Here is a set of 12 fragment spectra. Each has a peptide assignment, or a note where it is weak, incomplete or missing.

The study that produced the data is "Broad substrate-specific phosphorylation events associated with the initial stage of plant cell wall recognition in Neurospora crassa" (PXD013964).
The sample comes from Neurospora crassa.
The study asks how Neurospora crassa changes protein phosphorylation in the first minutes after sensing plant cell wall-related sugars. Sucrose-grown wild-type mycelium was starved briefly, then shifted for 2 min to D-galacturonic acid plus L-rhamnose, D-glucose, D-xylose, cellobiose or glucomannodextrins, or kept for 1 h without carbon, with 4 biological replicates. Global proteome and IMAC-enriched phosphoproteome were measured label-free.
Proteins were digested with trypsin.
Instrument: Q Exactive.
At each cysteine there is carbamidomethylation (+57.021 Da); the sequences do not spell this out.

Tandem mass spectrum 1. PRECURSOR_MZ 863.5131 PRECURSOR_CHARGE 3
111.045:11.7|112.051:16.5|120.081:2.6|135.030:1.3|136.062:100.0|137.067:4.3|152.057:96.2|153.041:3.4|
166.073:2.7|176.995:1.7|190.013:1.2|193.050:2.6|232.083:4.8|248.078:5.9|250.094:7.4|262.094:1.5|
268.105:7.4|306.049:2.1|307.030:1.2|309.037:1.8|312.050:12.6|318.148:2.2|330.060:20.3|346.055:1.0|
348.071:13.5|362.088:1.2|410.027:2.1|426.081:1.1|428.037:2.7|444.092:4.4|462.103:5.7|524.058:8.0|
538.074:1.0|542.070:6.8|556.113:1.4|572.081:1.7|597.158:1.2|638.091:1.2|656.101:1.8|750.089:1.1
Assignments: none made
Putative peptide: no confident match

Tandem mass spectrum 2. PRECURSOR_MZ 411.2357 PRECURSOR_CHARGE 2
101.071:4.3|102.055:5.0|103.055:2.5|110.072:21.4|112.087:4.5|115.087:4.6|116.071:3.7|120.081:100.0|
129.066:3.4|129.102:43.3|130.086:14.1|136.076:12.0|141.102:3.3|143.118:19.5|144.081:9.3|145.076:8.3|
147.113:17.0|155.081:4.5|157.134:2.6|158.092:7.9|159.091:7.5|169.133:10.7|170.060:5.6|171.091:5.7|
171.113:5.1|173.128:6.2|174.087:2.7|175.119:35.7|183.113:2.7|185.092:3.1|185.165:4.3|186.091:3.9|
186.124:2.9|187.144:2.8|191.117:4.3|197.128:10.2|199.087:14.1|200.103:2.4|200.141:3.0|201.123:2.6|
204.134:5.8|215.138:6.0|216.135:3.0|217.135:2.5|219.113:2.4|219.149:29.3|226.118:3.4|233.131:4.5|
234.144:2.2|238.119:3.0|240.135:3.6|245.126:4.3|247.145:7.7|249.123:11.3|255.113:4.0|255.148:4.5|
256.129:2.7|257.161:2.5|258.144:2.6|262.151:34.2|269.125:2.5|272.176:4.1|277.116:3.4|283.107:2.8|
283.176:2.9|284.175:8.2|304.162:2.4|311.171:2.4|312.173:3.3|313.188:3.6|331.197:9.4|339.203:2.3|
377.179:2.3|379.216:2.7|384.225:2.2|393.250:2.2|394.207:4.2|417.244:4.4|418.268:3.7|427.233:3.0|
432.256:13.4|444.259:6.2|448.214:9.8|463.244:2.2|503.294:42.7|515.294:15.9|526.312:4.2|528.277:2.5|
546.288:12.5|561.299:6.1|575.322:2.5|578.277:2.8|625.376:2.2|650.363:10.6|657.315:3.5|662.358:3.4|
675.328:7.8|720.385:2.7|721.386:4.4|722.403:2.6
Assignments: none made
Putative peptide: none found

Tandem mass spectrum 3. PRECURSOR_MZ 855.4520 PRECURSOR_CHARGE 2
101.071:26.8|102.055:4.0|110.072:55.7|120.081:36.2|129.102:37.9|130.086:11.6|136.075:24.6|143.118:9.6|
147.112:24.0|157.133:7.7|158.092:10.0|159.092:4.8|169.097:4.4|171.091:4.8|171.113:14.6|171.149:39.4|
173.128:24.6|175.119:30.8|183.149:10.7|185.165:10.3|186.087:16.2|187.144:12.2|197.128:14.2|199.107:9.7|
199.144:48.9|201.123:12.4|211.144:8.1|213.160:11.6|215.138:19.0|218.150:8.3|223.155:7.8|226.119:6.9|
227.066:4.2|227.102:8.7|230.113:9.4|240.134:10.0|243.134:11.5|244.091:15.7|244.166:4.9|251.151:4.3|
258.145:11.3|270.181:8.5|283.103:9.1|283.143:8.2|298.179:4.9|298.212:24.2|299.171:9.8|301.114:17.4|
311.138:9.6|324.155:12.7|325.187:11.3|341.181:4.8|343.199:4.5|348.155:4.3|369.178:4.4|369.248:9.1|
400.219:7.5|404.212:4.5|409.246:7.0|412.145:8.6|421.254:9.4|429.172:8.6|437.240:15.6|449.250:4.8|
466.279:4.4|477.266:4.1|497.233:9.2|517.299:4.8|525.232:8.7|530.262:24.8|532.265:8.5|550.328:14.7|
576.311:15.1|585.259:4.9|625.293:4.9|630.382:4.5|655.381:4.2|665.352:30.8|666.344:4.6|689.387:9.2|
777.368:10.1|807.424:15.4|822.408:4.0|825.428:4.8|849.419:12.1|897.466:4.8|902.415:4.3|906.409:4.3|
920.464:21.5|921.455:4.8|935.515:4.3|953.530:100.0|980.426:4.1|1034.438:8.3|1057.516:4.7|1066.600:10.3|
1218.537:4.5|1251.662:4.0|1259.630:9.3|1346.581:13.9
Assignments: none made
Putative peptide: unknown

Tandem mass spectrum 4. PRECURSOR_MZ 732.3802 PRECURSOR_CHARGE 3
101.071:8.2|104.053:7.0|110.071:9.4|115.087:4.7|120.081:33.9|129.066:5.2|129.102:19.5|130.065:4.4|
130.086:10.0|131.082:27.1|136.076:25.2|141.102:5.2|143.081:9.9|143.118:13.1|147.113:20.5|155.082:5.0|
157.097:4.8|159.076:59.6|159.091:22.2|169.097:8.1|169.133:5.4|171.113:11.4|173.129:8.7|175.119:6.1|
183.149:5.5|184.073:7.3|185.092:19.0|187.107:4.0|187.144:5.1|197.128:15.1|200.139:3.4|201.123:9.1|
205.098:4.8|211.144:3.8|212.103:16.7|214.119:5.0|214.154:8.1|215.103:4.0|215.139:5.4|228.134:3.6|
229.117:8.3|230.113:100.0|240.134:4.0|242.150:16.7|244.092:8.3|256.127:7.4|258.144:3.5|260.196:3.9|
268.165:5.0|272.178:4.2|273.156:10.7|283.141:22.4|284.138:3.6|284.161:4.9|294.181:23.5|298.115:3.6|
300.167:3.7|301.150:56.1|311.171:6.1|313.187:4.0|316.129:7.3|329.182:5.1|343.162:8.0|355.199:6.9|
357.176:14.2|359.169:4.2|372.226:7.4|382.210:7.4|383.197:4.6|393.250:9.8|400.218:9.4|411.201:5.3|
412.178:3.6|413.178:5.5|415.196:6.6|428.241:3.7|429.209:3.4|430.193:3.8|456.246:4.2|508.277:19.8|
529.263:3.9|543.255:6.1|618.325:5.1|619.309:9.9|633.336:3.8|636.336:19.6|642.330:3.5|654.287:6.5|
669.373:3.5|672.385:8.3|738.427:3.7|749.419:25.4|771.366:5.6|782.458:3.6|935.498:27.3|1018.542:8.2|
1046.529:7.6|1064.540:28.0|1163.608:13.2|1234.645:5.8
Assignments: none made
Putative peptide: no confident match

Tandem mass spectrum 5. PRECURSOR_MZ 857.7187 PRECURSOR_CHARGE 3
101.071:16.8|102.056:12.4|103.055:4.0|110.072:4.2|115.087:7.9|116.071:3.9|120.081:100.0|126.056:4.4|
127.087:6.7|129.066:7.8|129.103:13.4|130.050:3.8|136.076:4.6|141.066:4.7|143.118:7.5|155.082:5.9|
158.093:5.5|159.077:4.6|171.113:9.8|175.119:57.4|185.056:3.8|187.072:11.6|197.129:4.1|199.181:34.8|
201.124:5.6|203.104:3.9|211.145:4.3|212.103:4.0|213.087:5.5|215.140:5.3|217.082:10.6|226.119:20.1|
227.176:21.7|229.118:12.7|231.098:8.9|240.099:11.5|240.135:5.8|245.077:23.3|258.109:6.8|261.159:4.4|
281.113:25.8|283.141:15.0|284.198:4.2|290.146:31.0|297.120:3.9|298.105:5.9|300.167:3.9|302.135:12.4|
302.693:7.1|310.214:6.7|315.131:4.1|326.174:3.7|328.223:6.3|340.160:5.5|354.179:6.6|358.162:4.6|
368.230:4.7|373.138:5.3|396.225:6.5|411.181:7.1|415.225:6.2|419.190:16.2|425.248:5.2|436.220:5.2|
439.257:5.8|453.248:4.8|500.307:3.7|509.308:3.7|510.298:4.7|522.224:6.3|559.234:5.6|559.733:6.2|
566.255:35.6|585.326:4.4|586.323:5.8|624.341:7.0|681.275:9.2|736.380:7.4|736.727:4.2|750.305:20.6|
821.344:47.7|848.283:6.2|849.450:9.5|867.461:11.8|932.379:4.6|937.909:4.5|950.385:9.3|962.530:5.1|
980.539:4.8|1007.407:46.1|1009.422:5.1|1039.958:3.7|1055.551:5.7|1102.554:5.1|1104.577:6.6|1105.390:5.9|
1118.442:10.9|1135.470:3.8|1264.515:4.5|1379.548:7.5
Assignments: 175.12 is y1 +R; 290.15 is y2 +D; 419.19 is y3 +E; 566.26 is y4 +F; 681.28 is y5 +D; 848.28 is y6 +S(+79.97); 1105.39 is y9 +GEA; 227.18 is b2 +LL; 328.22 is b3 +T; 585.33 is b6 +EAG; 867.46 is b9 +PQG; 980.54 is b10 +L; 158.09 is y1-NH3; 750.31 is y6-H3PO4; 821.34 is y7-H3PO4; 411.18 is y7-H3PO4²⁺; 950.39 is y8-H3PO4; 1007.41 is y9-H3PO4; 1135.47 is y10-H3PO4; 1264.52 is y11-H3PO4; 1379.55 is y12-H3PO4; 310.21 is b3-H2O; 439.26 is b4-H2O; 510.30 is b5-H2O; 849.45 is b9-H2O; 962.53 is b10-H2O; 199.18 is a2; 127.09 is GP-CO internal; 129.07 is AG internal; 143.12 is GL-CO internal; 155.08 is GP internal; 159.08 is GE-CO internal; 171.11 is GL internal; 187.07 is GE internal; 197.13 is LT-H2O internal; 201.12 is LD-CO internal; 203.10 is TE-CO internal; 213.09 is TE-H2O internal; 215.14 is LT internal; 217.08 is DE-CO internal; 226.12 is PQ internal; 229.12 is LD internal; 231.10 is TE internal; 240.10 is EQ-H2O internal; 245.08 is DE internal; 258.11 is EQ internal; 283.14 is GPQ internal; 284.20 is GLL internal; 297.12 is EQG-H2O internal; 302.14 is TEA internal; 315.13 is EQG internal; 340.16 is GPQG internal; 354.18 is AGPQ internal; 358.16 is LDE internal; 373.14 is DEQ internal; 396.23 is PQGL internal; 509.31 is PQGLL internal; 101.07 is Q immonium; 102.06 is E immonium; 120.08 is F immonium
Putative peptide: LLTEAGPQGLLDEQGEAS(+79.97)DFEDR selected as M+1 0.90
Elemental formula: C105H165N28O45P | Share of listed intensity explained: 77%

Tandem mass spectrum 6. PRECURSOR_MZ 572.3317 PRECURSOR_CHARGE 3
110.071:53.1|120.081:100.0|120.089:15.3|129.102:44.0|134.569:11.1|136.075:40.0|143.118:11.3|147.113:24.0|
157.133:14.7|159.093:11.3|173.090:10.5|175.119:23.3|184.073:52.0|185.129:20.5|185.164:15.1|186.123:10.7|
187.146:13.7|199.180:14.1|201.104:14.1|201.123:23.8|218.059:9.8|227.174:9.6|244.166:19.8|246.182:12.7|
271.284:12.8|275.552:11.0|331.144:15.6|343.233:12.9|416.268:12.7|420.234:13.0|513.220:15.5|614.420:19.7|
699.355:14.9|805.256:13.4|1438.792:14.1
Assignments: none made
Putative peptide: unknown

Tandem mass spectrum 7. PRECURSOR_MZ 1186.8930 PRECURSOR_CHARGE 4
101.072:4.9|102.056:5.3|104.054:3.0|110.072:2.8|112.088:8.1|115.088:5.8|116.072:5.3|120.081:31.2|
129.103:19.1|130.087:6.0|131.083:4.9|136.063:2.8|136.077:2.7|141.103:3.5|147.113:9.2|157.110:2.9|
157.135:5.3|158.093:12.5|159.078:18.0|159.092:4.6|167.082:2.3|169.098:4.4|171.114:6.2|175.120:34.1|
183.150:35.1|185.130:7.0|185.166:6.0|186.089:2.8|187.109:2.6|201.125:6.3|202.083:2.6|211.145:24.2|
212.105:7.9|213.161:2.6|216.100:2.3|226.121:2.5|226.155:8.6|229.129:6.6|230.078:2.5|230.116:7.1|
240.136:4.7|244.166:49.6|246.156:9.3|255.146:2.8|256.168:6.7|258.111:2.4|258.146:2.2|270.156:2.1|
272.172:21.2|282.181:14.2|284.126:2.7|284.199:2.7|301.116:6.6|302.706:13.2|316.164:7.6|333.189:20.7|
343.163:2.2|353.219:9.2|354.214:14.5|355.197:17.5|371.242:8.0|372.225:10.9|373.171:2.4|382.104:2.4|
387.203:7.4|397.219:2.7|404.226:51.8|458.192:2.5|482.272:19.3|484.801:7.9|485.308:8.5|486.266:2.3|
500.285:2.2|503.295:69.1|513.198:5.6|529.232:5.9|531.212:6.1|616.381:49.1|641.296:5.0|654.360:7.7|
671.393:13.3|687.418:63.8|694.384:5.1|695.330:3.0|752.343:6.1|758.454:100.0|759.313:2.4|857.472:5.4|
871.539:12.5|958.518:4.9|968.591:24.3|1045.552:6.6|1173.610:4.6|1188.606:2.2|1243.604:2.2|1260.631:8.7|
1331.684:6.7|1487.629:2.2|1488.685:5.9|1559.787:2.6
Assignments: none made
Putative peptide: no reliable match

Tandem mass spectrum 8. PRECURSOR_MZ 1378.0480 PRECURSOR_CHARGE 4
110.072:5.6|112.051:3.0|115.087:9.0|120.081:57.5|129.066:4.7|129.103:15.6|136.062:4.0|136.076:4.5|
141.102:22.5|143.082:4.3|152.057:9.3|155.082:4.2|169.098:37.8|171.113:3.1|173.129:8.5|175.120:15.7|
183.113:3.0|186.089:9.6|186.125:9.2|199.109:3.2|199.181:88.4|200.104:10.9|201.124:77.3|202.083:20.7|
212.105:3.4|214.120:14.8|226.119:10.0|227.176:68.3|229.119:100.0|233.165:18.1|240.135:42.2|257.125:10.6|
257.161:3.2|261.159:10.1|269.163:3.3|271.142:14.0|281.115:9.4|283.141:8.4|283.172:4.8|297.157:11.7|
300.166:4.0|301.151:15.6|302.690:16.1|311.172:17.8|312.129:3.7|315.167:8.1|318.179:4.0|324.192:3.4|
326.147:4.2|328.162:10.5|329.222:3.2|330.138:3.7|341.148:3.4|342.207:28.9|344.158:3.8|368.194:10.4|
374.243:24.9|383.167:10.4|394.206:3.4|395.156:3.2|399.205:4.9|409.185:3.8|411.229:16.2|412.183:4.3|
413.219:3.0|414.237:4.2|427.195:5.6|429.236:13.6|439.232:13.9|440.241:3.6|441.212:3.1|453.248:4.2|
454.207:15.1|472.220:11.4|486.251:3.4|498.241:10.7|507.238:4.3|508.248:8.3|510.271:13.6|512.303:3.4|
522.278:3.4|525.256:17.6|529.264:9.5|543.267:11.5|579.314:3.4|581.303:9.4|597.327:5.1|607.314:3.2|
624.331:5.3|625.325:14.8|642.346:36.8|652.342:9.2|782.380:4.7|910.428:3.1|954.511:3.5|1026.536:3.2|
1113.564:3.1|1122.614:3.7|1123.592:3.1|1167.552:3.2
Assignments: none made
Putative peptide: not identified

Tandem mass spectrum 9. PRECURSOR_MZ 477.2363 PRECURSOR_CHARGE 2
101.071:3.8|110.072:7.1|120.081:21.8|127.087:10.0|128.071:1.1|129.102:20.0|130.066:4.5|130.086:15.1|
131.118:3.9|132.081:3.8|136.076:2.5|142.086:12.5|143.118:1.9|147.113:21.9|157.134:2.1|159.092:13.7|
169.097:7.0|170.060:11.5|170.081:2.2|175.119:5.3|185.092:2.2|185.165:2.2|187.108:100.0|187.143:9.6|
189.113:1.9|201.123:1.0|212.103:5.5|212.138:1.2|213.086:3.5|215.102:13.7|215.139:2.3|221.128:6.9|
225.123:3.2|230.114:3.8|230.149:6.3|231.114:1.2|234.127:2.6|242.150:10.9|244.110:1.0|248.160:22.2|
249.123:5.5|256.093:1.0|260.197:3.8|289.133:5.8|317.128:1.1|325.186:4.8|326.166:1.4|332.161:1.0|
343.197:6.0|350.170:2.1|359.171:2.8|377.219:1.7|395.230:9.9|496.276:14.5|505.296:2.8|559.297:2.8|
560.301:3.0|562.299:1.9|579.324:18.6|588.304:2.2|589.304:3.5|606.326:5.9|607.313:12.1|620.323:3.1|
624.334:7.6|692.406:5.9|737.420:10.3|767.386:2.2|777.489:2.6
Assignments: 147.11 is y1 +K; 248.16 is y2 +T; 505.30 is y5 +ASV; 620.32 is y6 +D; 767.39 is y7 +F; 129.10 is y1-H2O; 130.09 is y1-NH3; 230.15 is y2-H2O; 120.08 is F immonium; 159.09 is W immonium
Putative peptide: WFDASVTK 0.90
Elemental formula: C45H64N10O13 | Precursor mass error: -7.7 ppm | Share of listed intensity explained: 25% | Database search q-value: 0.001

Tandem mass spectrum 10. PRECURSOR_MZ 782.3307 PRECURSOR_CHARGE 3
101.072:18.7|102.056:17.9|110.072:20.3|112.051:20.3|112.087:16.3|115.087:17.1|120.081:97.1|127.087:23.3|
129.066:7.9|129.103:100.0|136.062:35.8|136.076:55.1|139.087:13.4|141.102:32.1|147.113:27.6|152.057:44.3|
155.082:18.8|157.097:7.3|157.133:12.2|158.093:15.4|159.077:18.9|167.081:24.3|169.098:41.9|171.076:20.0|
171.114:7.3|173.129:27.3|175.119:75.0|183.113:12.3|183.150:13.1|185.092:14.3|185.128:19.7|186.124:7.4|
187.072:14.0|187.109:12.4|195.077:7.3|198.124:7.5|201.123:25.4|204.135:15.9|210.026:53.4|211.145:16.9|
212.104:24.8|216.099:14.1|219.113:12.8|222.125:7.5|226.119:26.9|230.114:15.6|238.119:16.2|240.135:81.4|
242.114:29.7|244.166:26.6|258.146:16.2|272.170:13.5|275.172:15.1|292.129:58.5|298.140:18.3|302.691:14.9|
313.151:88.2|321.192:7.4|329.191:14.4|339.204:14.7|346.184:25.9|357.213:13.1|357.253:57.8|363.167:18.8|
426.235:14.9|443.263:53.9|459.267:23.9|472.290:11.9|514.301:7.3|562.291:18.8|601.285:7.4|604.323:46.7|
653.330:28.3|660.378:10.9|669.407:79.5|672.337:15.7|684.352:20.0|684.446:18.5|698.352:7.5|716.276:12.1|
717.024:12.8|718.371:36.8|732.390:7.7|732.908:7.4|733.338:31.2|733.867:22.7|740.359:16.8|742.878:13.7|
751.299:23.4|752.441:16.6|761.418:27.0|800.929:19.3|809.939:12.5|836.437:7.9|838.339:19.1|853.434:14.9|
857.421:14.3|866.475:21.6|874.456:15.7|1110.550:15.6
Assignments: none made
Putative peptide: not identified

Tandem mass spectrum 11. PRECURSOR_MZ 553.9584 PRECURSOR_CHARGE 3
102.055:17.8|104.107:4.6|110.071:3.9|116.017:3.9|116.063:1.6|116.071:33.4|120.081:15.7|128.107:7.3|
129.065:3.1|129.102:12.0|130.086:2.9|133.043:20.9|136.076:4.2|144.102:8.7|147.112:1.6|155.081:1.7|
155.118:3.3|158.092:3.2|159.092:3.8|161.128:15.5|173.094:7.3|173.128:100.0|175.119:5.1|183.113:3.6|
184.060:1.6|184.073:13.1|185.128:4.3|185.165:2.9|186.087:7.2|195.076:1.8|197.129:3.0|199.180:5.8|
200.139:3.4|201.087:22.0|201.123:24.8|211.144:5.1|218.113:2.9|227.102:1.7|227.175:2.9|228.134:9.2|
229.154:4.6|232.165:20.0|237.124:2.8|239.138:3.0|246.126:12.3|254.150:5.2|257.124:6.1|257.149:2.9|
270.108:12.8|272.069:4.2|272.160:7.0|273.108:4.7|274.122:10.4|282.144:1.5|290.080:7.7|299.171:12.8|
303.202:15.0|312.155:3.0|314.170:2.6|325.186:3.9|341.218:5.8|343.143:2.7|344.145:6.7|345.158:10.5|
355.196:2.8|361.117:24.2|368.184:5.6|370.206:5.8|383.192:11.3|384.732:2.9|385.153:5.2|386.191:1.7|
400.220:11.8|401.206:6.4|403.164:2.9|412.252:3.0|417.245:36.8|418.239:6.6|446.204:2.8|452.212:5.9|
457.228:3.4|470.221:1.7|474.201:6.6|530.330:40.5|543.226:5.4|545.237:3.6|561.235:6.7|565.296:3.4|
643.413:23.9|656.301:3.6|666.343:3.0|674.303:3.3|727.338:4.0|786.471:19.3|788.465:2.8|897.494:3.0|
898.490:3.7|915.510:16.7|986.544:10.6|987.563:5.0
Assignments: none made
Putative peptide: unidentified

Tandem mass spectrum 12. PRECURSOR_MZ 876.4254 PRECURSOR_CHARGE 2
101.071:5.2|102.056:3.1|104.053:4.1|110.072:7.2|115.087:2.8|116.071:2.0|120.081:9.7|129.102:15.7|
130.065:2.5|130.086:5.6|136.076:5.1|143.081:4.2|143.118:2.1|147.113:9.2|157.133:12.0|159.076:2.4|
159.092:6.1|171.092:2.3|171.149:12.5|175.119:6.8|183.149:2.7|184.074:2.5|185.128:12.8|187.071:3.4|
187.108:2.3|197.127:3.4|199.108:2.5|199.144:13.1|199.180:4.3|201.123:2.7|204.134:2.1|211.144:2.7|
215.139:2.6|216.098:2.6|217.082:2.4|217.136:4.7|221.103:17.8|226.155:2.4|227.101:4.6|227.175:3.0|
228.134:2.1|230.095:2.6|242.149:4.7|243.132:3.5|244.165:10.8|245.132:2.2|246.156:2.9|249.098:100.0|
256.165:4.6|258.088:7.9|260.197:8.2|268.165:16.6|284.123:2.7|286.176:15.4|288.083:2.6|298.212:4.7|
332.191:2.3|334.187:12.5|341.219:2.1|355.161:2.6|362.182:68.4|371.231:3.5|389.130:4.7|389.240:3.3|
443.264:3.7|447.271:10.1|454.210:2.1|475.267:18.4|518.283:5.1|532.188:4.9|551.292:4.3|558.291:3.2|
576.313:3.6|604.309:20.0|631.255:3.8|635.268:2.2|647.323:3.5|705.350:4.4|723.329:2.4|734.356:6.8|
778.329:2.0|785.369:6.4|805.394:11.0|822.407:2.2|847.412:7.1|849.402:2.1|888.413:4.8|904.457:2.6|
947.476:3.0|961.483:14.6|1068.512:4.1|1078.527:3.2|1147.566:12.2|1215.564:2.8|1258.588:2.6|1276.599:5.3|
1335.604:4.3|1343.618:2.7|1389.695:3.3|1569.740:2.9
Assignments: none made
Putative peptide: unknown